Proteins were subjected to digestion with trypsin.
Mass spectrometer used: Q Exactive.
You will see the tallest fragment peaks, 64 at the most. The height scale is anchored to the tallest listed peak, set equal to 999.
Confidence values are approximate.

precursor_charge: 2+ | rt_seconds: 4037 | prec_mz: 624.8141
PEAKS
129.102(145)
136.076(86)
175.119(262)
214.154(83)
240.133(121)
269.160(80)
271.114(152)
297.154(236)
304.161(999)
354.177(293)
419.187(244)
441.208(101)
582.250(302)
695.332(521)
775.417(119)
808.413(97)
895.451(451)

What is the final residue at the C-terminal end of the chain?
Arginine, i.e. R.

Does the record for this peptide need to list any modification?
Yes, it has cyclisation to pyroglutamate on the N-terminus and a diglycine remnant of ubiquitin on K2.

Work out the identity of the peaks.
175.119 [y1 +R] | 304.161 [y2 +E] | 419.187 [y3 +D] | 582.250 [y4 +Y] | 695.332 [y5 +L] | 808.413 [y6 +I] | 895.451 [y7 +S] | 354.177 [b2 +[-17.0265]-QK[+114.0429]] | 441.208 [b3 +S] | 136.076 [imm(Y)]

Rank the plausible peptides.
[-17.0265]-QK[+114.0429]SILYDER (almost certain)